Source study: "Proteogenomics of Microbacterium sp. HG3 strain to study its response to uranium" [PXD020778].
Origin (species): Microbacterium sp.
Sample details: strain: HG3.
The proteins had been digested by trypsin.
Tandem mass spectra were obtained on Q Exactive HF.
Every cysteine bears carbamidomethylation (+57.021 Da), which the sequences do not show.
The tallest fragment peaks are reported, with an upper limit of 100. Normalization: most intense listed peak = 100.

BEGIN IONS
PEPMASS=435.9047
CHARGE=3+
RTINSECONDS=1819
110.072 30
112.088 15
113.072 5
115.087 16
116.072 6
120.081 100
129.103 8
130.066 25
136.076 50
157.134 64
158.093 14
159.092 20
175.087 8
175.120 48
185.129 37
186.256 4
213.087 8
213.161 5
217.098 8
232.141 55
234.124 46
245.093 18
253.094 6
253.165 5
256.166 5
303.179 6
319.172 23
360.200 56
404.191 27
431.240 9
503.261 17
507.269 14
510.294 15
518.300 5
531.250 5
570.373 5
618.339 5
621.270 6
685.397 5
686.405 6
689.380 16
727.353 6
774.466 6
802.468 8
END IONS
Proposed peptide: LALRDETFGQR
Confidence in the match: 0.90
Intensity explained: 42%; Bond coverage: 5 of 10
Fragment ions: 112.088 is Imm-R-NH3, 120.081 is Imm-F, 157.134 is a2, 158.093 is y1-NH3, 175.120 is y1, 185.129 is b2, 303.179 is y2, 360.200 is y3, 507.269 is y4